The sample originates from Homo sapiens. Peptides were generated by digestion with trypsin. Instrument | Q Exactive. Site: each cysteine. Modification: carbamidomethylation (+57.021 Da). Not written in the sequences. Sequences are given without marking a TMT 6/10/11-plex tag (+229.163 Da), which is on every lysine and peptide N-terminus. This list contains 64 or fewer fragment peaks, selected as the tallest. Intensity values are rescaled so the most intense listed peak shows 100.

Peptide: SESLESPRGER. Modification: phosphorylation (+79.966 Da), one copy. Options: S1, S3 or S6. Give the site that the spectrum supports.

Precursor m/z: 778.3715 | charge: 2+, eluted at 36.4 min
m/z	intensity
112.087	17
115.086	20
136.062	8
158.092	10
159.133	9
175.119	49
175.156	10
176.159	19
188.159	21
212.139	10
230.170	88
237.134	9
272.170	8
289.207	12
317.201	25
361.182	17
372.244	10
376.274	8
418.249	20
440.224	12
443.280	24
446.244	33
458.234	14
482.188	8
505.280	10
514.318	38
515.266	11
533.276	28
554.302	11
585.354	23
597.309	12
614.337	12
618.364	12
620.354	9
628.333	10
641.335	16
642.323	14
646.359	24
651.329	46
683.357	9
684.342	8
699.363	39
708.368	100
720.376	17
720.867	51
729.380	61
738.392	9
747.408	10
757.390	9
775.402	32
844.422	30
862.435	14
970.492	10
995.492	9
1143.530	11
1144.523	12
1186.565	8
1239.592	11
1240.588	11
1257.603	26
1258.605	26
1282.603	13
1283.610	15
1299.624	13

The modification resides on S6; written in full, SESLES(ph)PRGER. It is S6, and not S3, that fits b3 at 533.276, b4 at 646.359 and b5 at 775.402. The observation of b2 at 446.244, b3 at 533.276 and b5 at 775.402 is consistent with S6 and inconsistent with S1.

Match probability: 99%
Fragment matches: 230.17 [intact tag] | 729.38 [precursor-H3PO4++] | 175.12 [y1] | 446.24 [b2] | 775.40 [b5] | 844.42 [b6-H3PO4] | 533.28 [b3] | 317.20 [b1] | 646.36 [b4] | 418.25 [a2] | 112.09 [immonium R-NH3] | 361.18 [y3] | 642.32 [b10-H3PO4++] | 289.21 [a1] | 618.36 [a4] | 440.22 [int PRGE] | 597.31 [y5-NH3] | 614.34 [y5] | 515.27 [b3-H2O] | 158.09 [y1-NH3] | 747.41 [a5] | 505.28 [a3] | 757.39 [b5-H2O] | 683.36 [y6-H3PO4]